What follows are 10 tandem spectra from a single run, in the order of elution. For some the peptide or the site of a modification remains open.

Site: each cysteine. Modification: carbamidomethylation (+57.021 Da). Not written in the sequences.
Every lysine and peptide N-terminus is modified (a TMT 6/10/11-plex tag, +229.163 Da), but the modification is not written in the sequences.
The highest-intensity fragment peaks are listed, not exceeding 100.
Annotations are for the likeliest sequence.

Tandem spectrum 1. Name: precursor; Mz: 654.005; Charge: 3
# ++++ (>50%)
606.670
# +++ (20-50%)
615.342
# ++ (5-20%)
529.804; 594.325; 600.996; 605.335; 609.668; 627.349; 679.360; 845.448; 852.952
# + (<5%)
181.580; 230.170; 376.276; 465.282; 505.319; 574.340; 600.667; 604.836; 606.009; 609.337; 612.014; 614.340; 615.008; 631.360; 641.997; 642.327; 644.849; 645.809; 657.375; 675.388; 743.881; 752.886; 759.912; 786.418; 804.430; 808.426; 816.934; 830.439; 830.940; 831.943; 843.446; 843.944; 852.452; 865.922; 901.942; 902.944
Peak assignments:
y1	376.276
y2	505.319
b4++	465.282
b5++	529.804
b6++	594.325
b7++	644.849
y3-H3PO4	574.340
y4-H3PO4	675.388
y5-H3PO4	804.430
y9-H3PO4++	759.912
b8-H3PO4++	679.360
b9-H3PO4++	743.881
intact tag	230.170
ID: NNNKEETS[Phospho]EK (0.95)
Elemental formula: C70[13C]12H138N18[15N]3O31P; Bond coverage: 6 of 9

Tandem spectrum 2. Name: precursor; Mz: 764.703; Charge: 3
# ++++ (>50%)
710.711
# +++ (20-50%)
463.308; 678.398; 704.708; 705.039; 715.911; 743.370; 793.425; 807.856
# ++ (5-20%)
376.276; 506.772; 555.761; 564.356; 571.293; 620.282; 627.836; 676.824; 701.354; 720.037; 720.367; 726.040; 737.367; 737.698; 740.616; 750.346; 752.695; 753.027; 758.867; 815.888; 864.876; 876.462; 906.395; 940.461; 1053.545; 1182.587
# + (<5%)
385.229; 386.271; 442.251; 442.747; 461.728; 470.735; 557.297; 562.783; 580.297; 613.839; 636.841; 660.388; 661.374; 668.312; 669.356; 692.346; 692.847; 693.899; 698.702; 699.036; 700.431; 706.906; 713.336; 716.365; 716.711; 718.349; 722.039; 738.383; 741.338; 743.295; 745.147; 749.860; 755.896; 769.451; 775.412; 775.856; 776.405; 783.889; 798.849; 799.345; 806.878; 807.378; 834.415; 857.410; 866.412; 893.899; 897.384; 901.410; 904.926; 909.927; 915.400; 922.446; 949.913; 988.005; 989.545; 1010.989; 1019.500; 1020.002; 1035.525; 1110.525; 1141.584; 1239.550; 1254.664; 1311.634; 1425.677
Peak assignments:
y1	376.276
y2	463.308
y3	564.356
y4	678.398
y5	793.425
y6	940.461
y6++	470.735
y7	1053.545
y8	1182.587
y9	1311.634
y10	1425.677
y10++	713.336
y13++	897.384
b1	386.271
b4	700.431
b7++	555.761
b8	1239.550
b8++	620.282
b9++	676.824
b10++	750.346
b11++	807.856
b12++	864.876
b13++	915.400
y4-H2O	660.388
y4-NH3	661.374
y5-H2O	775.412
y5-NH3	776.405
y6-CH4SO	876.462
y6-H2O	922.446
y6-H2O++	461.728
y7-CH4SO	989.545
y7-H2O	1035.525
y14-H3PO4++	904.926
b5-H3PO4	769.451
b5-H3PO4++	385.229
b6-H3PO4++	442.251
b7-H3PO4++	506.772
b8-H3PO4	1141.584
b8-H3PO4++	571.293
b9-H3PO4	1254.664
b9-H3PO4++	627.836
b9-NH3++	668.312
b10-H3PO4++	701.354
b10-H2O++	741.338
b11-H3PO4++	758.867
b11-H2O++	798.849
b11-NH3++	799.345
b12-H3PO4++	815.888
b13-H3PO4++	866.412
b13-H2O++	906.395
b14-H3PO4++	909.927
b14-H2O++	949.913
precursor-CH4SO+++	743.370
ID: RLSNS[Phospho]NEELM[Oxidation]DNTSK (0.95)
Elemental formula: C84[13C]8H157N24[15N]2O37PS; Bond coverage: 13 of 14

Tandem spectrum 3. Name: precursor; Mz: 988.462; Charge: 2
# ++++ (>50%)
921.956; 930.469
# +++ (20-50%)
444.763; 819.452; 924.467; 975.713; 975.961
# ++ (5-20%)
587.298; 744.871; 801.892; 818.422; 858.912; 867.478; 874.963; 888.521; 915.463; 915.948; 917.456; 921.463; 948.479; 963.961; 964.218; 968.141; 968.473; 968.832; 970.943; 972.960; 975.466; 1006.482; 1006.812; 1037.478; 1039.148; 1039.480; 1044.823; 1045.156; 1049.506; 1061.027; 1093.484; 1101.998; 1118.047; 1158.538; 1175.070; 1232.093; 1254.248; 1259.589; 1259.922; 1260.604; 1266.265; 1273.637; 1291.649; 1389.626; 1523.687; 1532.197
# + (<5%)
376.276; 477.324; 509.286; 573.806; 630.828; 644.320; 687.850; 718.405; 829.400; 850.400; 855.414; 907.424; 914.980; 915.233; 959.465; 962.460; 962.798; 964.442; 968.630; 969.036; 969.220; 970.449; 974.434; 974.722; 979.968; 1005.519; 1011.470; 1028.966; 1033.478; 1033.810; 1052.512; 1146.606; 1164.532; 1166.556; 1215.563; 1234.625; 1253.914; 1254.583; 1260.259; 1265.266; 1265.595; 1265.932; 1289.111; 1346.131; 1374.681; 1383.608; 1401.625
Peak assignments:
y1	376.276
y2	477.324
y5	867.478
y10	1389.626
b3	587.298
b4	644.320
b6	855.414
y9-H3PO4	1234.625
y10-H3PO4	1291.649
b8-H3PO4	1011.470
b9-H3PO4	1158.538
b11-H3PO4	1401.625
ID: NNEGPNSS[Phospho]FNETK (0.50); alternatively NNEGPNS[Phospho]SFNETK (0.40)
Same sequence; the site is what is uncertain.
Further peaks fit a co-eluting peptide: KEGDEENNNNNNNEEINKDDDTNNNK/4 at m/z 988.48, with y4 718.405, y5 819.452, b4 888.521, y7 1049.506, b6 1146.606, y8 1164.532, b8 1374.681

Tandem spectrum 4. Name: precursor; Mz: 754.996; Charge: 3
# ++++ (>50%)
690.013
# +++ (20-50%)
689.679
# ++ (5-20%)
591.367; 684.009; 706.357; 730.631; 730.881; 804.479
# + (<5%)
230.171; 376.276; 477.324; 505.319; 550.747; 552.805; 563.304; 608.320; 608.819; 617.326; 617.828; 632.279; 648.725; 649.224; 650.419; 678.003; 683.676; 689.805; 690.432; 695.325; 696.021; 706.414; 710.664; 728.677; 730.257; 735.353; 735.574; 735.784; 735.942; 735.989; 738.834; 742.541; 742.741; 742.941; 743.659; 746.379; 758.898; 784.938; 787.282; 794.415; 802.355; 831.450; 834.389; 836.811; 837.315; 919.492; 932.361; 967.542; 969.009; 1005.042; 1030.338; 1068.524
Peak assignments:
y1	376.276
y2	477.324
y3	591.367
y4	690.432
y5	804.479
y6	967.542
y7++	552.805
y8++	617.326
b6	1030.338
b8++	648.725
b9++	730.257
b10++	787.282
b11++	836.811
y8-H2O++	608.320
y8-NH3++	608.819
b3-H3PO4	563.304
b6-H3PO4	932.361
intact tag	230.171
y8++ 13C	617.828
b8++ 13C	649.224
b11++ 13C	837.315
ID: S[Phospho]YTS[Phospho]SDEHYNVNTK (0.30); alternatively S[Phospho]YTSS[Phospho]DEHYNVNTK (0.15); alternatively SYT[Phospho]S[Phospho]SDEHYNVNTK (0.15); alternatively SYTS[Phospho]S[Phospho]DEHYNVNTK (0.10); alternatively other (0.30)
Same sequence; the site is what is uncertain.

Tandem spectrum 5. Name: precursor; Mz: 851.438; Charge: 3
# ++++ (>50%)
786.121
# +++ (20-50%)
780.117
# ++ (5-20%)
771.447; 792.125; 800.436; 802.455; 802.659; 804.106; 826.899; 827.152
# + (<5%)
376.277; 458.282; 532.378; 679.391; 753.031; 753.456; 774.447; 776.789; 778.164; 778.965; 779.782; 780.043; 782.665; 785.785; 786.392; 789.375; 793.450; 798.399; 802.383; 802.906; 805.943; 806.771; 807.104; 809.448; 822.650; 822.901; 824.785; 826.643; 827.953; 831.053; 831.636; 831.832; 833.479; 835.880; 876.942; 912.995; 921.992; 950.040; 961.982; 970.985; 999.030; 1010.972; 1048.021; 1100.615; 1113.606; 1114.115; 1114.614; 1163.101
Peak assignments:
y1	376.277
y2	532.378
y10++	876.942
y13++	1048.021
b2	458.282
b5	800.436
b8++	679.391
b13++	1010.972
y10-H3PO4++	827.953
y13-H3PO4++	999.030
b13-H3PO4++	961.982
ID: LDNIDAKETS[Phospho]T[Phospho]VDRK (0.40); alternatively LDNIDAKET[Phospho]S[Phospho]TVDRK (0.30); alternatively LDNIDAKET[Phospho]ST[Phospho]VDRK (0.15)
Same sequence; the site is what is uncertain.

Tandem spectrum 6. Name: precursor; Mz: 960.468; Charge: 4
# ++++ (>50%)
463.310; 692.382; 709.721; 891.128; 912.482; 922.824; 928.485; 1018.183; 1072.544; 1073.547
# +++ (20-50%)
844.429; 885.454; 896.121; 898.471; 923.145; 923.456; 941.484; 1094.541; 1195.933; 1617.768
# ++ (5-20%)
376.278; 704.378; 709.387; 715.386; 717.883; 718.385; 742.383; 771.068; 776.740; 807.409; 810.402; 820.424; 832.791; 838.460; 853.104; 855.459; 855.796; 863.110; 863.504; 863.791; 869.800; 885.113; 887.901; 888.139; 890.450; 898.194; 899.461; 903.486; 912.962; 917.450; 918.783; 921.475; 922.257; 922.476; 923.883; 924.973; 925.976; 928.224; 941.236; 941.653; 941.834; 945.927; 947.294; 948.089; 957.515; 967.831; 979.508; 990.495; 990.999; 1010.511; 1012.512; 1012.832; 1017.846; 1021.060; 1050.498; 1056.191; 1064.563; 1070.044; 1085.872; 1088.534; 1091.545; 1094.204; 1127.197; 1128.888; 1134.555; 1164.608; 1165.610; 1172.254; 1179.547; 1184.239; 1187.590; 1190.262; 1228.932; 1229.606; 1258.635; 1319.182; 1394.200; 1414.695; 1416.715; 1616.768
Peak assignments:
y1	376.278
y2	463.310
y4	692.382
y5	807.409
y7	1050.498
y8	1179.547
y17+++	923.456
b4	715.386
b5	844.429
b6	957.515
y14-H3PO4++	1164.608
ID: IENEELNNVESDKYKS[Phospho]ENEDNDSK (0.50); alternatively IENEELNNVES[Phospho]DKYKSENEDNDSK (0.35); alternatively other (0.15)
Same sequence; the site is what is uncertain.

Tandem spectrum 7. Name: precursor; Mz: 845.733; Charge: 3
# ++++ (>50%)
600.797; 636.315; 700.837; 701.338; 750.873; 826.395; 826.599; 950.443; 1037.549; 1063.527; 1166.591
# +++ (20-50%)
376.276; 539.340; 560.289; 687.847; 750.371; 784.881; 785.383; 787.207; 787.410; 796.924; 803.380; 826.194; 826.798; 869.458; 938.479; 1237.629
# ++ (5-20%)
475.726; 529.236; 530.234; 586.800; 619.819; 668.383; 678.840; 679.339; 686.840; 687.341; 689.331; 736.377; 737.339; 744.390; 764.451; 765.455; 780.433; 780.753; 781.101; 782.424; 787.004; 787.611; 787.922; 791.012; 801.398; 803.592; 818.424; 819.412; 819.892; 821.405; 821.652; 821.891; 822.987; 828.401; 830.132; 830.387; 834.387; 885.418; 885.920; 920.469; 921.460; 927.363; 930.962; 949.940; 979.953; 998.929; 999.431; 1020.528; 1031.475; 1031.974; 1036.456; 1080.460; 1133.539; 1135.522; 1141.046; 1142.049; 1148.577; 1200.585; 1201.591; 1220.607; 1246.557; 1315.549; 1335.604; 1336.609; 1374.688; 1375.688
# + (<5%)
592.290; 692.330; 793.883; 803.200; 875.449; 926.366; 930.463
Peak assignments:
y1	376.276
y2	539.340
y3	668.383
y4	782.424
y5	869.458
y6	1036.456
y7	1135.522
y9	1335.604
b3	560.289
b4	689.331
b5	803.380
b6	950.443
b7	1063.527
b8	1200.585
b8++	600.797
b9++	636.315
b10++	700.837
b11++	750.371
b15++	998.929
b16++	1080.460
y6-H3PO4	938.479
y7-H3PO4	1037.549
y8-H3PO4	1166.591
y8-H2O	1246.557
y9-H3PO4	1237.629
y10-H3PO4	1374.688
y10-H3PO4++	687.847
y11-H3PO4++	744.390
b10-NH3++	692.330
b12-H3PO4++	784.881
b13-H3PO4++	828.401
b14-H3PO4++	885.418
b15-H3PO4++	949.940
b16-H3PO4++	1031.475
b10++ 13C	701.338
b11++ 13C	750.873
b12-H3PO4++ 13C	785.383
b14-H3PO4++ 13C	885.920
b16-H3PO4++ 13C	1031.974
b8 13C	1201.591
y9 13C	1336.609
y10-H3PO4 13C	1375.688
ID: SQDENFLHAEVS[Phospho]SNEYK (0.95)
Elemental formula: C101[13C]8H166N25[15N]2O40P; Bond coverage: 14 of 16

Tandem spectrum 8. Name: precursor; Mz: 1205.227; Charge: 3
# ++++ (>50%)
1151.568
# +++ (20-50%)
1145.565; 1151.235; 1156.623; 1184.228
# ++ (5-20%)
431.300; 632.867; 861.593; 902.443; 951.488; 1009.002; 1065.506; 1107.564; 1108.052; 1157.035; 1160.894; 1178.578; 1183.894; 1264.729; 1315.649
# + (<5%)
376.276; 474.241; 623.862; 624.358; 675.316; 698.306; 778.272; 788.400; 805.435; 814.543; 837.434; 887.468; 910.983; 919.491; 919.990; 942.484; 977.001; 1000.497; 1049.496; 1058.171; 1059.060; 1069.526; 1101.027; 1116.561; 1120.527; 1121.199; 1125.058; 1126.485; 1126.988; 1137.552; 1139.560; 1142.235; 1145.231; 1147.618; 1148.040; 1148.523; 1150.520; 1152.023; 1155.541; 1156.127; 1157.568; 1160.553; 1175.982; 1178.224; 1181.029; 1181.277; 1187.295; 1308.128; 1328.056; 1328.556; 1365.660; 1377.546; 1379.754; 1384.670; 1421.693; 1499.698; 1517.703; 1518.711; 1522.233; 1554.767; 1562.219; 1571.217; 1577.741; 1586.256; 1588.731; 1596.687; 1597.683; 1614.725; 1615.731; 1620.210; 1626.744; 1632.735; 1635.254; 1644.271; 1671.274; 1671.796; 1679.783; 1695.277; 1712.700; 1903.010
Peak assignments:
y1	376.276
y3	861.593
y3++	431.300
y7	1264.729
y7++	632.867
y8	1379.754
y10++	837.434
y12++	951.488
y13++	1009.002
y23++	1635.254
b2	474.241
b4	675.316
b5	788.400
b6	902.443
b7	1065.506
b9	1315.649
b11	1597.683
b12	1712.700
y7-H2O++	623.862
y7-NH3++	624.358
y10-CH4SO++	805.435
y12-CH4SO++	919.491
y12-H2O++	942.484
y13-CH4SO++	977.001
y13-NH3++	1000.497
y15-H3PO4++	1101.027
y22-NH3++	1562.219
y23-H3PO4++	1586.256
b10-H3PO4	1384.670
b11-H3PO4	1499.698
b12-H3PO4	1614.725
b17-H3PO4++	1126.485
b21-H3PO4++	1328.056
precursor-CH4SO+++	1183.894
y12-CH4SO++ 13C	919.990
b17-H3PO4++ 13C	1126.988
b21-H3PO4++ 13C	1328.556
b12-H3PO4 13C	1615.731
ID: DESNLNYLHS[Phospho]DDEVFM[Oxidation]DNSSDQKK (0.99)
Elemental formula: C141[13C]12H237N35[15N]3O58PS; Bond coverage: 14 of 23

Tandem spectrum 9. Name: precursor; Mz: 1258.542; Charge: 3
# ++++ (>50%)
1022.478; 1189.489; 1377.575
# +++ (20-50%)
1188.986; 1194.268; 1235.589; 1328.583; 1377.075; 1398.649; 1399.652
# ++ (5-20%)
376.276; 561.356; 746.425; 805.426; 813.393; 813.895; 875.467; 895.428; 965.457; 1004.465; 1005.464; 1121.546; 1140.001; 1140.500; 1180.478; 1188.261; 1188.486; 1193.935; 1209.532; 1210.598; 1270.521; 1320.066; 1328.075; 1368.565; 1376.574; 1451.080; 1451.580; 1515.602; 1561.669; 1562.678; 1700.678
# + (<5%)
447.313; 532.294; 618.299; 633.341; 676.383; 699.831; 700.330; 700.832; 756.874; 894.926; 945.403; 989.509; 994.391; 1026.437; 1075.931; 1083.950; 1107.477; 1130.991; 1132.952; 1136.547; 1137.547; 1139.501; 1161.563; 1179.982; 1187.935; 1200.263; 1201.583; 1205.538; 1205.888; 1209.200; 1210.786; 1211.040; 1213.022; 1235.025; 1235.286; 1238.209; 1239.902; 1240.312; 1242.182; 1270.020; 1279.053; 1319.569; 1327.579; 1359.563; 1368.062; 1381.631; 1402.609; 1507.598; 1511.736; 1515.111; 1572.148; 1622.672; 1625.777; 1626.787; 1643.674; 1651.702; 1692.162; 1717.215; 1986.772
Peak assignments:
y1	376.276
y2	447.313
y3	561.356
y4	676.383
y5	805.426
y6	965.457
y7	1022.478
y8	1121.546
y9	1235.589
y9++	618.299
y10	1398.649
y10++	699.831
y11	1511.736
y12	1625.777
y12++	813.393
y13++	894.926
b3	532.294
b4	633.341
b5	746.425
b6	875.467
b7	989.509
b8	1136.547
b11	1561.669
y7-H2O	1004.465
y10-NH3	1381.631
y10++ 13C	700.330
y10++ 13C2	700.832
y12++ 13C	813.895
b8 13C	1137.547
y10 13C	1399.652
b11 13C	1562.678
y12 13C	1626.787
ID: NSTTIENM[Oxidation]DM[Oxidation]YS[Phospho]QEYNIYNVGCEDNAK (0.95)
Elemental formula: C148[13C]8H240N37[15N]2O61PS3; Bond coverage: 20 of 26

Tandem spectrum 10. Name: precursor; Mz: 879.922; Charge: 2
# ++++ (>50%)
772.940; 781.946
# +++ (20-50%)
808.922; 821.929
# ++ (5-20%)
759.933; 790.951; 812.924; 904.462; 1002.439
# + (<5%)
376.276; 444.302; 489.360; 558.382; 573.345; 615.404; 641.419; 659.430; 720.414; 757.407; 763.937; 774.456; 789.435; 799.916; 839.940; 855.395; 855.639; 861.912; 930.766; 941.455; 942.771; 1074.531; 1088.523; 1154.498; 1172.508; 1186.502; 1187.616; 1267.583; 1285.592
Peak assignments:
y1	376.276
y2	489.360
y4	757.407
y7	1186.502
b2	444.302
b3	573.345
b4	720.414
b6	1002.439
y3-H3PO4	558.382
y4-H3PO4	659.430
y5-H3PO4	774.456
y6-H3PO4	941.455
y7-H3PO4	1088.523
b5-H3PO4	789.435
b6-H3PO4	904.462
b8-H3PO4	1172.508
b9-H3PO4	1285.592
ID: TLEFS[Phospho]DTS[Phospho]LK (0.95); alternatively TLEFS[Phospho]DT[Phospho]SLK (0.05)
Same sequence; the site is what is uncertain.
Elemental formula: C66[13C]8H123N13[15N]2O29P2; Bond coverage: 6 of 9

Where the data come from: The sample was sourced from Plasmodium falciparum 3D7. The study examines the role of the calcium-dependent phosphatase PP7 in asexual blood-stage Plasmodium falciparum using a rapamycin-inducible DiCre gene disruption line. Schizonts from vehicle (DMSO) and rapamycin-treated PP7-HA:loxP parasites (five replicates each) were pooled into one TMT10plex set for phosphoproteomics, so each run mixes both conditions. Saponin-lysed schizont pellets, urea lysis, LysC/trypsin digestion, TMT10plex labelling and pooling, SMOAC (TiO2 then Fe-NTA) phosphopeptide enrichment, basic reversed-phase fractionation; Orbitrap Eclipse with HCD MS2 or SPS-MS3 acquisition. Experimental condition: strain: 3D7 DiCre PP7-HA:loxP; material: schizonts (saponin-lysed parasite pellet); medium: RPMI 1640 with Albumax II in human erythrocytes; extract: SMOAC phosphopeptide enrichment, basic reversed-phase fractionation; tmt channels: vehicle (DMSO) vs rapamycin-induced PP7 disruption, 5 each; fraction: fraction 4. The protease used was trypsin. The measurements used Orbitrap Eclipse as the mass spectrometer and CID for fragmentation.